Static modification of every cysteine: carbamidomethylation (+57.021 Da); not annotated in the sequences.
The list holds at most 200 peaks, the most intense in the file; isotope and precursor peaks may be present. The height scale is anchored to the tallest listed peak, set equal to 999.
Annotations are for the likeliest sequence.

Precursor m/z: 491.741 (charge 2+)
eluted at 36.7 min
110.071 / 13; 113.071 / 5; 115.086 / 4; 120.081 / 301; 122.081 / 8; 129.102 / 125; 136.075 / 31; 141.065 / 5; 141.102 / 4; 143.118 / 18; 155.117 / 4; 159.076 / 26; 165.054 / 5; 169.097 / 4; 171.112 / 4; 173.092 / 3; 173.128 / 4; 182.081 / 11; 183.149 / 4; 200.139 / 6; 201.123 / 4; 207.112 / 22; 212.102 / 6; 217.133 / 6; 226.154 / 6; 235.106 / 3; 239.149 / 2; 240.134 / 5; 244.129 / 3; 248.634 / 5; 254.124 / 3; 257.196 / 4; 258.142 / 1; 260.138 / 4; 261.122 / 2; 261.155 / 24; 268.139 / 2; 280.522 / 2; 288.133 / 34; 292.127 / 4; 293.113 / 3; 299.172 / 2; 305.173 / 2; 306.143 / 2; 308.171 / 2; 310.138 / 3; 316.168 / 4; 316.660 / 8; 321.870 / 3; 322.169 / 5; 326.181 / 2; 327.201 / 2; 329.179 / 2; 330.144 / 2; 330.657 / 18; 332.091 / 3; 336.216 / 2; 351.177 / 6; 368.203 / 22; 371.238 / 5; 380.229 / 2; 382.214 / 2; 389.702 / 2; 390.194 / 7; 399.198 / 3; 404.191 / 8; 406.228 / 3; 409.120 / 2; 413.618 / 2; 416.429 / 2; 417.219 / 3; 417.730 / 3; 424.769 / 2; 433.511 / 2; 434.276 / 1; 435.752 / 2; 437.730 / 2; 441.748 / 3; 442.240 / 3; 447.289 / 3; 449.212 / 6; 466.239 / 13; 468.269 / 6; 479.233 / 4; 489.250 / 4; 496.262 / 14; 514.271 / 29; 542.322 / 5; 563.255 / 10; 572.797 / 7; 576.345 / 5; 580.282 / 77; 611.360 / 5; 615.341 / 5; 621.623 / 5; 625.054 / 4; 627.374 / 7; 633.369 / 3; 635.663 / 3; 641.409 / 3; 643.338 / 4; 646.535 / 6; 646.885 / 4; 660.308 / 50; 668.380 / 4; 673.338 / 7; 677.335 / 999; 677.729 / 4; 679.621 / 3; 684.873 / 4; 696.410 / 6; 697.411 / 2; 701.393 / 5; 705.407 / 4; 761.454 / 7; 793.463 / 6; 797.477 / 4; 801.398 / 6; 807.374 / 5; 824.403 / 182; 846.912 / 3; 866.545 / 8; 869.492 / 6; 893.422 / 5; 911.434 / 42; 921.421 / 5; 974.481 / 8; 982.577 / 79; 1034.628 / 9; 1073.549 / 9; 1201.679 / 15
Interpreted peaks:
y1	182.081
y2	310.138
y3	466.239
y4	580.282
y5	677.335
y6	824.403
y7	911.434
b2	159.076
b3	306.143
b6	673.338
b7	801.398
y2-18	292.127
y2-17	293.113
y3-17	449.212
y4-17	563.255
y5-17	660.308
y5-17^2+	330.657
y6-17	807.374
y6-17^2+	404.191
y7-18	893.422
b2-18	141.065
b3-18	288.133
SF-28 internal	207.112
PN internal	212.102
SF internal	235.106
PNR internal	368.203
PNRQ internal	496.262
imm F	120.081
imm Y	136.075
Match: ASFPNRQY 99%
PTMs: none
Calculated monoisotopic mass: 981.4668 Da
Share of listed intensity explained: 74%
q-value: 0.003
Protein: Signal peptide peptidase (HM13, Q8TCT9)

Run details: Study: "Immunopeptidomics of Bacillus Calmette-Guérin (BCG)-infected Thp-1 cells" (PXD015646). Sample details: organism: Homo sapiens infected with Mycobacterium bovis BCG; strain: THP-1; material: macrophage-like cells (PMA-differentiated); treatment: infection with BCG-GFP; extract: HLA class I-bound peptides (W6/32 immunoprecipitation); fraction: pooled even HPLC fractions. Keep in mind that nobody digested this sample with a protease before measuring it. Data acquired on Orbitrap Fusion Lumos.